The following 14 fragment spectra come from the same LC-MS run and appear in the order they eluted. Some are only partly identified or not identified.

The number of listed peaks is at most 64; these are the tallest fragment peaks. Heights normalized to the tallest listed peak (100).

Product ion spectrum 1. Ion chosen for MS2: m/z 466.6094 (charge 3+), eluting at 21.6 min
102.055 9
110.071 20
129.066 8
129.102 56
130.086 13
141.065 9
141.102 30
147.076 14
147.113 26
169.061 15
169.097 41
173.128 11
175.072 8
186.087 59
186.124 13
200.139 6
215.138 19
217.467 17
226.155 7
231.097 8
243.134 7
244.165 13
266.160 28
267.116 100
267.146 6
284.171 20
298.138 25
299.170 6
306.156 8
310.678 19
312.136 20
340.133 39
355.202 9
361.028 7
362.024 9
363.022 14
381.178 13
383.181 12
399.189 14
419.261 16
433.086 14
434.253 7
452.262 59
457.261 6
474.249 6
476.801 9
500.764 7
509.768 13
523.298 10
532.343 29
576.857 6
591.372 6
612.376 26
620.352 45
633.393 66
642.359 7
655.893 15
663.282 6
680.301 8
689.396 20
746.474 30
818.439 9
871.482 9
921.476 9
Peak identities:
| m/z | ion |
|---|---|
| 147.113 | y1 +K |
| 476.801 | y10²⁺ |
| 576.857 | y12²⁺ +TV |
| 612.376 | y13²⁺ +A |
| 655.893 | y14²⁺ +S |
| 175.072 | b2 +SS |
| 129.102 | y1-H2O |
| 130.086 | y1-NH3 |
| 147.076 | a2 |
Interpretation: SSATVGPKAPAVGKK [0.90]
PTMs: none; Chemical formula: C61H108N18O19; Calculated mass: 1396.8038 Da; Error: +1.8 ppm; Bond coverage: 5 of 14

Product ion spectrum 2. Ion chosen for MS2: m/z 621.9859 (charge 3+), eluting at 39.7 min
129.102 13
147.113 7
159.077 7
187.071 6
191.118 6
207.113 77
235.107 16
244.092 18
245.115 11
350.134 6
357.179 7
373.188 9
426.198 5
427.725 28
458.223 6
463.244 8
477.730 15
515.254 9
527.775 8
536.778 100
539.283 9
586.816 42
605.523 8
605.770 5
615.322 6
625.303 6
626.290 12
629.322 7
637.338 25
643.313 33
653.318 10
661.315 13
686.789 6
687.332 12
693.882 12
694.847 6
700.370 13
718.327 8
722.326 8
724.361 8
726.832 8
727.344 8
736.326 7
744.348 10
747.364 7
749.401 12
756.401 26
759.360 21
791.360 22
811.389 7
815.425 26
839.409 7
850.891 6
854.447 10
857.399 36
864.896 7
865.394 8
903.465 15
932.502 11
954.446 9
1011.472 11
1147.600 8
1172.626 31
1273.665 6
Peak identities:
| m/z | ion |
|---|---|
| 147.113 | y1 +K |
| 1172.626 | y10 |
| 586.816 | y10²⁺ |
| 1273.665 | y11 +T |
| 637.338 | y11²⁺ |
| 693.882 | y12²⁺ +L |
| 815.425 | y14²⁺ +DQ |
| 235.107 | b2 +SF |
| 350.134 | b3 +D |
| 129.102 | y1-H2O |
| 749.401 | y13-NH3²⁺ |
| 207.113 | a2 |
| 357.179 | internal DQL |
| 458.223 | internal DQLT |
Interpretation: SFDQLTPEESKERLGK [0.90]
PTMs: none; Chemical formula: C80H130N22O29; Calculated mass: 1862.9374 Da; Error: -0.8 ppm; Bond coverage: 6 of 15

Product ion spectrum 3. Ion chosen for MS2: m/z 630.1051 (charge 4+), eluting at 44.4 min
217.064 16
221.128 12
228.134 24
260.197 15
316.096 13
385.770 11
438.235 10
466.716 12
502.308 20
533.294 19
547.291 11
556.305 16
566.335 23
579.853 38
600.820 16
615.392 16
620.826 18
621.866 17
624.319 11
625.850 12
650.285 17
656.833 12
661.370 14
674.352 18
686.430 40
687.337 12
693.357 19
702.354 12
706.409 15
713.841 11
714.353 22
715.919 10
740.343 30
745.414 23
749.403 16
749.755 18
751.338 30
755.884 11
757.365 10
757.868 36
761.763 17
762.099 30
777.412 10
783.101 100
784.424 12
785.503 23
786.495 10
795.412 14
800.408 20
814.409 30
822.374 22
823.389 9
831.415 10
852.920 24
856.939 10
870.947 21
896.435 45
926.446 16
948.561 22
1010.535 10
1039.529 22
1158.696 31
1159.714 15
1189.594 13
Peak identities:
| m/z | ion |
|---|---|
| 502.308 | y4 |
| 615.392 | y5 +L |
| 686.430 | y6 +A |
| 785.503 | y7 +V |
| 948.561 | y8 +Y |
| 1158.696 | y10 +PL |
| 579.853 | y10²⁺ |
| 715.919 | y13²⁺ +GSK |
| 706.409 | y19³⁺ |
| 783.101 | y21³⁺ +TE |
| 625.850 | p-NH3⁴⁺ |
Interpretation: AVTEM[Oxidation]NGRIVGSKPLYVALAQRK [0.90]
PTMs: oxidation on M5; Chemical formula: C110H189N33O32S; Calculated mass: 2516.3897 Da; Error: +0.6 ppm; Bond coverage: 9 of 22

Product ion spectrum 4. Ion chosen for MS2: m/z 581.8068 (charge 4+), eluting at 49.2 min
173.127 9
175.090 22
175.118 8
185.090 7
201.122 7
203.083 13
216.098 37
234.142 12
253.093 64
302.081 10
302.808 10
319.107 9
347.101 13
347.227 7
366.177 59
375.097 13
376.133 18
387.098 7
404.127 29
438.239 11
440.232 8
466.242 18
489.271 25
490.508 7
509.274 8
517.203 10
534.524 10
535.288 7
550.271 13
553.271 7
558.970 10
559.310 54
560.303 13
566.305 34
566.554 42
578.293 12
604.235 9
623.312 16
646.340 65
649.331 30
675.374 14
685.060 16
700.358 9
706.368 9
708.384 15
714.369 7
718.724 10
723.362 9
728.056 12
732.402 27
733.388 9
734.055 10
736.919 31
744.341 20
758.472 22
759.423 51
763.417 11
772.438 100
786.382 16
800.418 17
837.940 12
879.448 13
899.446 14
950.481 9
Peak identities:
| m/z | ion |
|---|---|
| 175.118 | y1 +R |
| 489.271 | y4 +GKE |
| 675.374 | y6 +SV |
| 732.402 | y7 +G |
| 879.448 | y8 +F |
| 440.232 | y8²⁺ |
| 950.481 | y9 +A |
| 649.331 | y12²⁺ +PSY |
| 535.288 | y19⁴⁺ |
| 623.312 | b6 |
| 786.382 | b7 +Y |
| 899.446 | b8 +L |
| 723.362 | b13²⁺ |
| 714.369 | b13-H2O²⁺ |
Interpretation: GEHSIVYLKPSYAFGSVGKER [0.90]
PTMs: none; Chemical formula: C106H162N28O31; Calculated mass: 2323.1961 Da; Error: +0.9 ppm; Bond coverage: 11 of 20

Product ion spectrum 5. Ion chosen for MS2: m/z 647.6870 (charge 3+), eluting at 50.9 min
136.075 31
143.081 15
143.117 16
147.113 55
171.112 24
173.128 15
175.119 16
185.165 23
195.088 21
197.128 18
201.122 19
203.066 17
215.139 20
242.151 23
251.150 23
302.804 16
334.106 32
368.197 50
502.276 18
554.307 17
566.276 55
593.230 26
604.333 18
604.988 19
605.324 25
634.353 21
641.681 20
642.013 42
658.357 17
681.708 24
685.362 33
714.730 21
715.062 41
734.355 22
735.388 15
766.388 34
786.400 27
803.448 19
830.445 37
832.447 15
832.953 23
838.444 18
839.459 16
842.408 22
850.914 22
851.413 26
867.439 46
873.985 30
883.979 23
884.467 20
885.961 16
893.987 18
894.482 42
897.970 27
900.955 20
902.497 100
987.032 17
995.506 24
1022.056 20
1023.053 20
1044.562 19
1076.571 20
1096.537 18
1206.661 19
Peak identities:
| m/z | ion |
|---|---|
| 147.113 | y1 +K |
| 1206.661 | y10 |
| 873.985 | y15²⁺ |
| 902.497 | y16²⁺ +G |
| 195.088 | b2 +HG |
| 735.388 | b7 |
| 368.197 | b7²⁺ |
| 1076.571 | b10 +IVE |
| 832.447 | b15²⁺ |
| 897.970 | b16²⁺ +M |
| 893.987 | y16-NH3²⁺ |
| 641.681 | p-H2O³⁺ |
| 642.013 | p-NH3³⁺ |
| 832.953 | b15²⁺ iso1 |
Interpretation: HGVGRIDIVENRFIGMK [0.90]
PTMs: none; Chemical formula: C85H141N27O23S; Calculated mass: 1940.0414 Da; Error: -1.2 ppm; Bond coverage: 6 of 16

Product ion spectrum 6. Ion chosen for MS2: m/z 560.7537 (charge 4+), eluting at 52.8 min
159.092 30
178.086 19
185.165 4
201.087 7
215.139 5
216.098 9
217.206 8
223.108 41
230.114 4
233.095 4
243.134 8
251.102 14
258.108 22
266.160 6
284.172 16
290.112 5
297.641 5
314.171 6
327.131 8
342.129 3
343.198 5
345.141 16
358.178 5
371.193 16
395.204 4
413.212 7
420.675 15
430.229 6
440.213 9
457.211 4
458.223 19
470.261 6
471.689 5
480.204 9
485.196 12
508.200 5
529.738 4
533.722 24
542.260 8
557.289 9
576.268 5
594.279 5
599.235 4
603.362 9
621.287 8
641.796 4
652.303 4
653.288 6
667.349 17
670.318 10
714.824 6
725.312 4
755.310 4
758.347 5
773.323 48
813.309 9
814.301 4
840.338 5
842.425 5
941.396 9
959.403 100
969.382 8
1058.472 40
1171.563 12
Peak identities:
| m/z | ion |
|---|---|
| 457.211 | y3 +M[Oxidation]YK |
| 667.349 | y5 +PL |
| 758.347 | y12²⁺ |
| 594.279 | b5 |
| 297.641 | b5²⁺ |
| 725.312 | b6 +M |
| 840.338 | b7 +D |
| 420.675 | b7²⁺ |
| 969.382 | b8 +E |
| 485.196 | b8²⁺ |
| 533.722 | b9²⁺ +P |
| 440.213 | y7-NH3²⁺ |
| 576.268 | b5-H2O |
Interpretation: RGHNEMDEPMFTQPLM[Oxidation]YK [0.90]
PTMs: oxidation on M16; Chemical formula: C96H146N26O30S3; Calculated mass: 2238.9860 Da; Error: -0.2 ppm; Bond coverage: 7 of 17
Likely interfering peptide: YSGAELVWCQEEHK, 3+, precursor 560.26. Ions: b2 251.102, y2 284.172, y3 413.212, b5 508.200, y4 542.260, b6 621.287, y5 670.318, y6 773.323, y7 959.403, y8 1058.472, y9 1171.563

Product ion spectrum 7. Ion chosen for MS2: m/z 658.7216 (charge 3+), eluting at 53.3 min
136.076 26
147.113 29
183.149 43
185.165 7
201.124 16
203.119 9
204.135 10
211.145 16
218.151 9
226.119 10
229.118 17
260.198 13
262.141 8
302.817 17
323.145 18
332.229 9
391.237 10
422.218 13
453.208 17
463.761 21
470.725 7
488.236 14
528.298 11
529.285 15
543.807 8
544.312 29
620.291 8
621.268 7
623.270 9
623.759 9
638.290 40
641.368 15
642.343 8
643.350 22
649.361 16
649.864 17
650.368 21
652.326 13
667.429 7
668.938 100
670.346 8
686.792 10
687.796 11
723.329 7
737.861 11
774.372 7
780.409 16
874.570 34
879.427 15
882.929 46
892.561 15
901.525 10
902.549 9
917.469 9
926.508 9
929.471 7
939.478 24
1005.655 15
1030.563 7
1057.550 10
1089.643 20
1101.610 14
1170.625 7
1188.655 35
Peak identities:
| m/z | ion |
|---|---|
| 147.113 | y1 +K |
| 204.135 | y2 +G |
| 332.229 | y3 +K |
| 668.938 | y12²⁺ |
| 323.145 | b3 +NAH |
| 422.218 | b4 +V |
| 638.290 | b6 +TD |
| 621.268 | b6-NH3 |
| 453.208 | internal HVTD |
Interpretation: NAHVTDPRVVDLLVIKGK [0.90]
PTMs: none; Chemical formula: C88H152N26O25; Calculated mass: 1973.1422 Da; Error: +0.4 ppm; Bond coverage: 6 of 17

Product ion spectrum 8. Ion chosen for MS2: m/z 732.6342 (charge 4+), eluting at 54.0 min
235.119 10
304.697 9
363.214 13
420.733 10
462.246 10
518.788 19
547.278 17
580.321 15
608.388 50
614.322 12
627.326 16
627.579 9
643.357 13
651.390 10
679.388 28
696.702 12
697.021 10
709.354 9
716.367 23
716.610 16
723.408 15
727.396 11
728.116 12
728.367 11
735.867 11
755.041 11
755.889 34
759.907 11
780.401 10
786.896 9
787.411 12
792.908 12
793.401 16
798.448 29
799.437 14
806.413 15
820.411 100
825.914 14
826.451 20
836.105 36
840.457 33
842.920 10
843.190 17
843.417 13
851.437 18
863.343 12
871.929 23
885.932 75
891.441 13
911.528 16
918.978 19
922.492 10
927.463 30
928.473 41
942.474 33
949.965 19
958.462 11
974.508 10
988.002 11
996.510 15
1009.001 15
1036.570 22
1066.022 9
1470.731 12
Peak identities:
| m/z | ion |
|---|---|
| 840.457 | y7 |
| 420.733 | y7²⁺ |
| 759.907 | y13²⁺ |
| 927.463 | y16²⁺ +GYD |
| 1009.001 | y17²⁺ +Y |
| 614.322 | b5 |
| 727.396 | b6 +I |
| 798.448 | b7 +A |
| 911.528 | b8 +L |
| 918.978 | b16²⁺ |
| 696.702 | b18³⁺ +HN |
| 843.417 | b22³⁺ |
| 728.367 | p-NH3⁴⁺ |
Interpretation: SRQELIALYGYDIRSAHNPDDIKPR [0.90]
PTMs: none; Chemical formula: C128H203N39O40; Calculated mass: 2926.5050 Da; Error: +0.9 ppm; Bond coverage: 9 of 24

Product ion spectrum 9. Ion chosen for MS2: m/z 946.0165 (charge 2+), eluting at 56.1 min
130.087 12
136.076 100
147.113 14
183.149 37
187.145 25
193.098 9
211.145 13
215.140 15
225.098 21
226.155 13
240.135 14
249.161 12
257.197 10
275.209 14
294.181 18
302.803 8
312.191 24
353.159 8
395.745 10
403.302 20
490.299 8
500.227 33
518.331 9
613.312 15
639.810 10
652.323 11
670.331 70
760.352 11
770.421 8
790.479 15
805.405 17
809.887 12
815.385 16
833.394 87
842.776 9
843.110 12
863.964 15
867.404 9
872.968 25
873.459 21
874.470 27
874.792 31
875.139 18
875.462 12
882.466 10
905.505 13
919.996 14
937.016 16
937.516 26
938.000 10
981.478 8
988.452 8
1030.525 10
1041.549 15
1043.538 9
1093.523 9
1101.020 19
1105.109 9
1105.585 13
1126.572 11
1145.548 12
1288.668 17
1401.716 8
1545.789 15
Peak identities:
| m/z | ion |
|---|---|
| 147.113 | y1 +K |
| 490.299 | y5 |
| 1288.668 | b10 |
| 1545.789 | b13 +LGS |
| 872.968 | b15²⁺ +KA |
| 130.087 | y1-NH3 |
| 770.421 | b6-H2O |
| 863.964 | b15-H2O²⁺ |
| 937.016 | p-H2O²⁺ |
| 937.516 | p-NH3²⁺ |
| 136.076 | imm. Y |
Interpretation: YNQILRIEEELGSKAK [0.85]; alternatively other [0.15]
PTMs: none; Chemical formula: C83H139N23O27; Calculated mass: 1890.0211 Da; Error: -1.4 ppm; Bond coverage: 4 of 15

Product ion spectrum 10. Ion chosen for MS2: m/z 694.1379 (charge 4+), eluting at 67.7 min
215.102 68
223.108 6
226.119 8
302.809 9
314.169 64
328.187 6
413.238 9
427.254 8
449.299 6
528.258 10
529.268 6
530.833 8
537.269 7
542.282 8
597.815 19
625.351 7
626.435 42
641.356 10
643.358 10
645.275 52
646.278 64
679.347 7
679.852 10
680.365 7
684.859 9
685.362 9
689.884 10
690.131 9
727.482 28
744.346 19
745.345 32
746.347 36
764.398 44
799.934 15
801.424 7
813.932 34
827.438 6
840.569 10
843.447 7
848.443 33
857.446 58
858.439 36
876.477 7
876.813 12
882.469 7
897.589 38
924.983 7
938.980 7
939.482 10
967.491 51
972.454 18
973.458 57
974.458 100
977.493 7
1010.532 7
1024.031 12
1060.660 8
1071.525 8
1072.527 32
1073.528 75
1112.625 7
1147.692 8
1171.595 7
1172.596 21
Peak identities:
| m/z | ion |
|---|---|
| 626.435 | y5 |
| 727.482 | y6 +T |
| 840.569 | y7 +L |
| 897.589 | y8 +G |
| 449.299 | y8²⁺ |
| 1060.660 | y9 +Y |
| 530.833 | y9²⁺ |
| 1147.692 | y10 +S |
| 597.815 | b10²⁺ |
| 679.347 | b11²⁺ +Y |
| 764.398 | b13²⁺ +LG |
| 813.932 | b14²⁺ +V |
| 857.446 | b15²⁺ +S |
| 938.980 | b16²⁺ +Y |
| 967.491 | b17²⁺ +G |
| 1024.031 | b18²⁺ +L |
| 876.477 | b23³⁺ |
| 848.443 | b15-H2O²⁺ |
| 689.884 | p-NH3⁴⁺ |
| 679.852 | b11²⁺ iso1 |
| 690.131 | p-NH3⁴⁺ iso1 |
| 876.813 | b23³⁺ iso1 |
| 939.482 | b16²⁺ iso1 |
Interpretation: LNERPAERLDYLGVSYGLTPRLLK [0.90]
PTMs: none; Chemical formula: C125H205N35O36; Calculated mass: 2772.5286 Da; Error: -2.2 ppm; Bond coverage: 10 of 23

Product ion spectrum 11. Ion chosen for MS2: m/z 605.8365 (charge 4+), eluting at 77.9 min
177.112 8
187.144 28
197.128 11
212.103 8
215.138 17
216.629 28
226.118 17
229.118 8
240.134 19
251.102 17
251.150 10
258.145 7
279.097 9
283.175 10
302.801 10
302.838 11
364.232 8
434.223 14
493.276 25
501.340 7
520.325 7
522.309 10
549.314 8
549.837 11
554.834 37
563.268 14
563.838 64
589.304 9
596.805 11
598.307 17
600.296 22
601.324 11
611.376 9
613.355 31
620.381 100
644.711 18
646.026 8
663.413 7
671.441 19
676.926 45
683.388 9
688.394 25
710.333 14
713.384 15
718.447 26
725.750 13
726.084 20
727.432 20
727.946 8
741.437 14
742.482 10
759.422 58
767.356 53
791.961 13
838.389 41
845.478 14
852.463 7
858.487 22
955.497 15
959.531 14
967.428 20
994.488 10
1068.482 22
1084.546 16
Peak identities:
| m/z | ion |
|---|---|
| 434.223 | y4 |
| 563.268 | y5 +E |
| 710.333 | y6 +F |
| 767.356 | y7 +G |
| 838.389 | y8 +A |
| 967.428 | y9 +E |
| 1068.482 | y10 +T |
| 520.325 | b9²⁺ |
| 563.838 | b10²⁺ +S |
| 620.381 | b11²⁺ +L |
| 676.926 | b12²⁺ +L |
| 727.432 | b13²⁺ +T |
| 791.961 | b14²⁺ +E |
| 258.145 | y2-H2O |
| 554.834 | b10-H2O²⁺ |
| 611.376 | b11-H2O²⁺ |
| 718.447 | b13-H2O²⁺ |
| 601.324 | p-H2O⁴⁺ |
| 187.144 | internal TL-CO |
| 197.128 | internal TL-H2O |
| 215.138 | internal TL |
Interpretation: RRTLQVVVSSLLTEAGFESAEK [0.90]
PTMs: none; Chemical formula: C105H178N30O35; Calculated mass: 2419.3071 Da; Error: +4.0 ppm; Bond coverage: 10 of 21

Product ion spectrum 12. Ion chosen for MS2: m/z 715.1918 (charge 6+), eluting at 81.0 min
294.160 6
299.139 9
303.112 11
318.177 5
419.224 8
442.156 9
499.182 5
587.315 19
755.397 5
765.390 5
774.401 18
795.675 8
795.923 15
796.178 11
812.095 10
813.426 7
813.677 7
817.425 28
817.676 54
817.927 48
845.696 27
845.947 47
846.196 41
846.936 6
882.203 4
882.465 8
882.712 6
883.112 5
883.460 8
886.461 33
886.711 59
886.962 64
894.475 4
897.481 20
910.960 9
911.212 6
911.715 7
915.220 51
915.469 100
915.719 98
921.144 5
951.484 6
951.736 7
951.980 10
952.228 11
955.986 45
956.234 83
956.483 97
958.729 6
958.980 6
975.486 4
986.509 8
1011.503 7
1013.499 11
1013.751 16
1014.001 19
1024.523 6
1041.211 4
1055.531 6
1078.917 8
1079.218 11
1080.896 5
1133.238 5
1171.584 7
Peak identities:
| m/z | ion |
|---|---|
| 318.177 | y3 +GNK |
| 419.224 | y4 +T |
| 587.315 | y6 +PA |
| 294.160 | y6²⁺ |
| 897.481 | y10 |
| 755.397 | y21³⁺ |
| 774.401 | y22³⁺ +G |
| 812.095 | y23³⁺ +L |
| 303.112 | b3 +NMG |
Interpretation: NMGYYDYISPRFMTLLGHSRPIWYVGRDPAAAPATGNK [0.60]; alternatively other [0.40]

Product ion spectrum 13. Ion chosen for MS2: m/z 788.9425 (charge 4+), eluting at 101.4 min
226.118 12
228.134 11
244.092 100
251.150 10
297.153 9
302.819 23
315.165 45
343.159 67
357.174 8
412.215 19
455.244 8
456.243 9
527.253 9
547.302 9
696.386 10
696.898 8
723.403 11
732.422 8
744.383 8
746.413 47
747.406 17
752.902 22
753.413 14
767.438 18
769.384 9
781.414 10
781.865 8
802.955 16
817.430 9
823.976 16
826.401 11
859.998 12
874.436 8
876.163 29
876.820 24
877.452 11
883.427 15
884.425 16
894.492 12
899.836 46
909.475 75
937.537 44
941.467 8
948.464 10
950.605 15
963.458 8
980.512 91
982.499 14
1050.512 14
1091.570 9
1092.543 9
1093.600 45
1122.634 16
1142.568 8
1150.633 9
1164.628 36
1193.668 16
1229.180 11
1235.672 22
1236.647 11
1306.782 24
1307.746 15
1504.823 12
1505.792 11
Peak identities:
| m/z | ion |
|---|---|
| 746.413 | y7 |
| 909.475 | y8 +Y |
| 455.244 | y8²⁺ |
| 980.512 | y9 +A |
| 1093.600 | y10 +I |
| 547.302 | y10²⁺ |
| 1164.628 | y11 +A |
| 1235.672 | y12 +A |
| 1504.823 | y15 +PTA |
| 752.902 | y15²⁺ |
| 817.430 | y16²⁺ +E |
| 874.436 | y17²⁺ +N |
| 876.163 | y25³⁺ |
| 899.836 | y26³⁺ +A |
| 937.537 | y27³⁺ +I |
| 244.092 | b3 +DAG |
| 343.159 | b4 +V |
| 456.243 | b5 +I |
| 1122.634 | b23²⁺ |
| 744.383 | y15-NH3²⁺ |
| 315.165 | a4 |
| 228.134 | internal LN |
| 357.174 | internal INE |
| 412.215 | internal PTAAA |
Interpretation: DAGVIAGLNVLRIINEPTAAAIAYGLDRTGK [0.90]
PTMs: none; Chemical formula: C139H234N40O43; Calculated mass: 3151.7353 Da; Error: +1.8 ppm; Bond coverage: 13 of 30

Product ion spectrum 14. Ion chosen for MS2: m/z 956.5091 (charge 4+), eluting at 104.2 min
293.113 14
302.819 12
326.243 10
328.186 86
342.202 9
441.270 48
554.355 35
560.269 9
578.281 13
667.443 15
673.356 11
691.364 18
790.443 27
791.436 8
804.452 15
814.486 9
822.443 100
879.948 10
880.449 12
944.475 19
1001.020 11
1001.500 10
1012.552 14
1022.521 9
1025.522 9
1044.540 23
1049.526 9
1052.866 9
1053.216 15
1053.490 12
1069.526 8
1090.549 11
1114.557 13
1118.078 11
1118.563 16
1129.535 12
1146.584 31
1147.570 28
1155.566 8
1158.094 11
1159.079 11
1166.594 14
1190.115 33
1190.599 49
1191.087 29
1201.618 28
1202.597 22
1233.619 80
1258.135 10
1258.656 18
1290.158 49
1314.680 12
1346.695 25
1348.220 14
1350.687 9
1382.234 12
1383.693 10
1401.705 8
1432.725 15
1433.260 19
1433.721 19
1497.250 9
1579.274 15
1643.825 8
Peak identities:
| m/z | ion |
|---|---|
| 822.443 | y13²⁺ |
| 879.948 | y14²⁺ +D |
| 944.475 | y15²⁺ +E |
| 1001.020 | y16²⁺ +L |
| 1044.540 | y17²⁺ +S |
| 1118.078 | y18²⁺ +F |
| 1146.584 | y19²⁺ +G |
| 1190.115 | y20²⁺ +S |
| 1233.619 | y21²⁺ +S |
| 1290.158 | y22²⁺ +L |
| 1346.695 | y23²⁺ +L |
| 1382.234 | y24²⁺ +A |
| 1432.725 | y25²⁺ +T |
| 1497.250 | y26²⁺ +E |
| 1052.866 | y27³⁺ +Y |
| 1090.549 | y28³⁺ +L |
| 328.186 | b3 +DLV |
| 441.270 | b4 +I |
| 554.355 | b5 +L |
| 667.443 | b6 +L |
| 790.443 | y13-CH4SO²⁺ |
| 1158.094 | y20-CH4SO²⁺ |
| 1201.618 | y21-CH4SO²⁺ |
| 293.113 | internal YE |
| 326.243 | internal LVI |
| 880.449 | y14²⁺ iso1 |
Interpretation: DLVILLYETALLSSGFSLEDPQTHANRIYRM[Oxidation]IK [0.99]
PTMs: oxidation on M31; Chemical formula: C172H276N44O52S; Calculated mass: 3822.0026 Da; Error: +1.2 ppm; Bond coverage: 18 of 32

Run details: Organism of origin: Mus musculus. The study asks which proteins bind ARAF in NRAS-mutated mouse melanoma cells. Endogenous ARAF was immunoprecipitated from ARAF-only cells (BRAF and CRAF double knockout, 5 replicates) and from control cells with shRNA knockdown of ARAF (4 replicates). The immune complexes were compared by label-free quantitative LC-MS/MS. Sample conditions: strain: NRAS-mutated mouse melanoma cells; material: cultured melanoma cells; medium: HAM F-12 with 10% fetal bovine serum; extract: anti-ARAF immunoprecipitation, on-bead tryptic digest. Protein digestion was performed with trypsin. Peptides were fragmented with HCD and the spectra were recorded on Q Exactive HF-X.